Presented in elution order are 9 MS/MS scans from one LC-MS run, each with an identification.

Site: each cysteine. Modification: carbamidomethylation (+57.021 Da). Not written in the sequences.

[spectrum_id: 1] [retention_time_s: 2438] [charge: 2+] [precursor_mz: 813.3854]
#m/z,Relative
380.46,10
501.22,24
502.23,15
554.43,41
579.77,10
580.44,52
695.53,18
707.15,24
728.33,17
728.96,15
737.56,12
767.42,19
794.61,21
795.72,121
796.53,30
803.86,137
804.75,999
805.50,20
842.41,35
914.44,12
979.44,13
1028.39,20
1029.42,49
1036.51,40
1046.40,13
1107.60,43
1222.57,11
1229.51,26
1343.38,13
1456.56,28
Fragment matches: 804.75 precursor-H2O 2+, 580.44 y5, 1029.42 b9-NH3, 1107.60 y10, 554.43 y10 2+, 1036.51 y9, 842.41 y7, 1456.56 b13-NH3, 1229.51 b11-NH3, 501.22 b4-H2O, 1028.39 b9-H2O, 1046.40 b9
Best candidate: QFQDAGHFDAENIK[Label:13C(6)] (confident, 99%)
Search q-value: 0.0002 | Order not shown by the fragments: Q1-D4, G6-H7, F8-D9, A10-K14

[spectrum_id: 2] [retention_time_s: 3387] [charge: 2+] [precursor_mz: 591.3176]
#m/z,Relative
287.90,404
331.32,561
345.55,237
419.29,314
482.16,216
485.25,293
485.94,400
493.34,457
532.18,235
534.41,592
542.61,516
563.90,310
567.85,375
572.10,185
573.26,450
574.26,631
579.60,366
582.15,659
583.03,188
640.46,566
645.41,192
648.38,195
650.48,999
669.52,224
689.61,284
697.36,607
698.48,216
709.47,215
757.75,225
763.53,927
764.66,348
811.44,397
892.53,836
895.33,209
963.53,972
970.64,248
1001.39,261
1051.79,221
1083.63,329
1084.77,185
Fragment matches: 650.48 y5, 963.53 y8, 763.53 y6, 892.53 y7, 582.15 precursor-H2O 2+, 764.66 y6 isotope, 419.29 b4, 1001.39 b9, 532.18 b5, 482.16 y8 2+
Best candidate: MSAEINEIIR[Label:13C(6)] (confident, 99%)
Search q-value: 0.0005 | Order not shown by the fragments: M1-S2, N6-I9

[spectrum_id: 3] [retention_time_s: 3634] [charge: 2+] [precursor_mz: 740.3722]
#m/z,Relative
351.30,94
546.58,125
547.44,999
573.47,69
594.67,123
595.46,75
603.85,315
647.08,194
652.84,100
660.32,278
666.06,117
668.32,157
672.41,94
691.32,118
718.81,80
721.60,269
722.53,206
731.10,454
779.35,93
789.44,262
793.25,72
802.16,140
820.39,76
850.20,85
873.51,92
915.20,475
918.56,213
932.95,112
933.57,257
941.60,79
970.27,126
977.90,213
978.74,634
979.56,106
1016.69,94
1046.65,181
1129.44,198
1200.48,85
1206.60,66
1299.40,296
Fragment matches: 547.44 y5, 731.10 precursor-H2O 2+, 603.85 y10 2+, 1299.40 b11, 660.32 y6, 789.44 y7, 933.57 b7, 918.56 y8, 1129.44 b9, 1046.65 y9, 802.16 b6-H2O, 691.32 b5, 351.30 y3, 1200.48 b10, 820.39 b6, 1206.60 y10
Best candidate: SWCQEELPVAVR[Label:13C(6)] (confident, 99%)
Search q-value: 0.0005 | Order not shown by the fragments: S1-W2, P8-V9

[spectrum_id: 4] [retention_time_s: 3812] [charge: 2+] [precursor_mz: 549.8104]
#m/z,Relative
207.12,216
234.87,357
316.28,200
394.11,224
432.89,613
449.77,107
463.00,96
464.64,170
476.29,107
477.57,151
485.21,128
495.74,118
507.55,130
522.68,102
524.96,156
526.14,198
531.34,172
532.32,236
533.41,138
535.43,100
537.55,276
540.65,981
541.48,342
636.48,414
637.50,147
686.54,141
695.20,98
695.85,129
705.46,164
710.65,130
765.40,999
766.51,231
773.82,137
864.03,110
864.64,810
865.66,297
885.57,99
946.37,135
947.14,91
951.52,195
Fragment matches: 765.40 y6, 540.65 precursor-H2O 2+, 864.64 y7, 432.89 y7 2+, 636.48 y5, 234.87 b2, 865.66 y7 isotope, 766.51 y6 isotope, 394.11 y3, 207.12 a2, 316.28 b3-H2O, 951.52 y8, 705.46 b6, 637.50 y5 isotope, 946.37 b8, 507.55 y4, 476.29 y8 2+, 463.00 b4
Best candidate: FSVEEIIQK[Label:13C(6)] (confident, 99%)
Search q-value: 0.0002 | Order not shown by the fragments: I7-Q8

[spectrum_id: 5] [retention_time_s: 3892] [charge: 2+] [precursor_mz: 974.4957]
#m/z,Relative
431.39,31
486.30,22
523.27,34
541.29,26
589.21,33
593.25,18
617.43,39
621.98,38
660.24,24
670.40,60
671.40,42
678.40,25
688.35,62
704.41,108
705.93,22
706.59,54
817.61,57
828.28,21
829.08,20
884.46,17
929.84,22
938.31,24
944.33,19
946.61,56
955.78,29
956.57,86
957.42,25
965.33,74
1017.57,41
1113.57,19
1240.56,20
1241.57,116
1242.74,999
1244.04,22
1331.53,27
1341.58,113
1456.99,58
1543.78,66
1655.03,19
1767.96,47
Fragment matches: 1242.74 y11, 1341.58 y12, 704.41 y6, 1543.78 y14, 688.35 b7-H2O, 1456.99 y13, 817.61 y7, 946.61 y8, 706.59 b7, 1767.96 b17, 1017.57 y9, 617.43 y5, 621.98 y11 2+, 589.21 b6-H2O, 431.39 y3, 1331.53 b13, 678.40 a7, 1655.03 b16, 1113.57 b11-H2O
Best candidate: GFSLSDVPQAEISGEHLR[Label:13C(6)] (confident, 99%)
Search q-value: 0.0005 | Order not shown by the fragments: G1-L4, P8-Q9, G14-E15

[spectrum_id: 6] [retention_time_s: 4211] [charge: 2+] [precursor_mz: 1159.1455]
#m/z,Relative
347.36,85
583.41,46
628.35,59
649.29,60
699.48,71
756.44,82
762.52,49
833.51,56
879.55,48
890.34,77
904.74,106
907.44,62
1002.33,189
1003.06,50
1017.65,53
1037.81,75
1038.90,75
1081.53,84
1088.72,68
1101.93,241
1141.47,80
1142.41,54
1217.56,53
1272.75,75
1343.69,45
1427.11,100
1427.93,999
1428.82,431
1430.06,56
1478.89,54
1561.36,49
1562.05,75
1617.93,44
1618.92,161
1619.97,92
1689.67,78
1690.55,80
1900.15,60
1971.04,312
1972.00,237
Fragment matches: 1427.93 y13, 1428.82 y13 isotope, 1971.04 b19, 1972.00 b19 isotope, 1618.92 y15, 1619.97 y15 isotope, 347.36 y3, 756.44 b8, 890.34 b9, 1562.05 y14, 1272.75 a13, 699.48 b7, 1900.15 b18, 1217.56 y11, 1017.65 y9, 1003.06 y18 2+
Best candidate: AAVAWEAGK[Label:13C(6)]PLSIEEIEVAPPK[Label:13C(6)] (confident, 99%)
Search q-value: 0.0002 | Order not shown by the fragments: A1-A4, W5-A7, P10-L11, S12-I13, E14-V18, P20-K22

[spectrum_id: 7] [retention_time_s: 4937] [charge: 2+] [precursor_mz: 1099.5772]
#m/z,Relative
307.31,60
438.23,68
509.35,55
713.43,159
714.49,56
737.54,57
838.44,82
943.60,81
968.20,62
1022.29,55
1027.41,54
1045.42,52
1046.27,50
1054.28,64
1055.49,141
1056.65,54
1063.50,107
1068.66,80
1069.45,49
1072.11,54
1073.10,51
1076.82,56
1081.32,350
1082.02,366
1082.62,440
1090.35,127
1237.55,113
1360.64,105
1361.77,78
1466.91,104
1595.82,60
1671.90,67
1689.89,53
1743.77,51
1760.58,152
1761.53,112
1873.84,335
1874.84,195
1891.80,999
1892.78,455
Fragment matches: 1891.80 b17, 1892.78 b17 isotope, 1873.84 b17-H2O, 1760.58 b16, 1090.35 precursor-H2O 2+, 1237.55 y12, 1761.53 b16 isotope, 1360.64 b12, 1466.91 y14, 838.44 y8, 943.60 b8-H2O, 1361.77 b12 isotope, 438.23 y4, 1671.90 b15-H2O, 307.31 y3, 1595.82 y15, 737.54 y7, 509.35 y5, 1022.29 y10, 1689.89 b15, 1743.77 b16-NH3
Best candidate: LQTFLETQSQALTEVAMPGK[Label:13C(6)] (fairly confident, 90%)
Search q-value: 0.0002 | Order not shown by the fragments: L1-L5, T7-Q8, S9-Q10, A11-L12, E14-V15, P18-K20

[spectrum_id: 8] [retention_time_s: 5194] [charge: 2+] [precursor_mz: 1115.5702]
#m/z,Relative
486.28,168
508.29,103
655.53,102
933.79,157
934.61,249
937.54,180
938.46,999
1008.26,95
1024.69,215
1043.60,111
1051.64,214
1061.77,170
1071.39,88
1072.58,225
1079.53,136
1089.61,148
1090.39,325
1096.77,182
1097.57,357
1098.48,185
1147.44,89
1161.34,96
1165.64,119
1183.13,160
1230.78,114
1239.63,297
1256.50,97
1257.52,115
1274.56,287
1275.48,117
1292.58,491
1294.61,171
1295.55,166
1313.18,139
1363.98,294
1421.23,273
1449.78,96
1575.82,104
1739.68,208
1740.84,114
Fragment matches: 938.46 y9, 1292.58 b12, 1274.56 b12-H2O, 1051.64 y10, 1294.61 y12, 1295.55 y12 isotope, 1165.64 y11, 1275.48 b12-H2O isotope, 1575.82 b15, 508.29 y5, 655.53 y6
Best candidate: FTALSSESIENLPSVFGSNPK[Label:13C(6)] (fairly confident, 90%)
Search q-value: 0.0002 | Order not shown by the fragments: F1-I9, P13-V15, G17-K21

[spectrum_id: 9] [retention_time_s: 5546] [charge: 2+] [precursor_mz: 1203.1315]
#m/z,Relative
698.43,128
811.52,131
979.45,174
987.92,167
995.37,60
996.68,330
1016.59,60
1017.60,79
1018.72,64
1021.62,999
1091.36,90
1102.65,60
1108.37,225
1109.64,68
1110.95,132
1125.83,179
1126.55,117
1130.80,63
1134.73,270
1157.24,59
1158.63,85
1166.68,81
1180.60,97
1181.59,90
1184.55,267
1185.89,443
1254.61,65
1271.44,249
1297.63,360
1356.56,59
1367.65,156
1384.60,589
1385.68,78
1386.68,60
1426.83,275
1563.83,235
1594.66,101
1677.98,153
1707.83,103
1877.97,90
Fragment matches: 1021.62 y9, 1384.60 b12, 1297.63 y11, 996.68 y17 2+, 1426.83 y12, 1134.73 y10, 1271.44 b11, 1563.83 y13, 1108.37 b10, 979.45 b9, 1367.65 b12-NH3, 1677.98 y14, 1110.95 y19 2+, 811.52 y7, 698.43 y6, 1707.83 b15, 1594.66 b14, 1877.97 y16 or b17, 1091.36 b10-NH3, 1385.68 b12 isotope, 1254.61 b11-NH3, 1356.56 a12
Best candidate: IANDNSLNHEYLPILGLAEFR[Label:13C(6)] (confident, 99%)
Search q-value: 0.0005 | Order not shown by the fragments: I1-A2, N3-D4, N5-L7, P13-I14, G16-R21

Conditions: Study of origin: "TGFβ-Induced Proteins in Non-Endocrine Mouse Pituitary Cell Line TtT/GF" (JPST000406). This one is from Mus musculus. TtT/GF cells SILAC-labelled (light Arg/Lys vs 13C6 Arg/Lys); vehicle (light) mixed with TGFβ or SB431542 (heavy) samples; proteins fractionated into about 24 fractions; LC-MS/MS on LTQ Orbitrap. Sample conditions: strain: TtT/GF; material: cultured cells; silac mix: vehicle (light) and SB431542 TGFβ receptor I inhibitor (heavy); fraction: fraction 4. The proteins underwent trypsin digestion. Measurements were performed with LTQ Orbitrap as the instrument. Expect fragment mass errors of up to 0.5 m/z.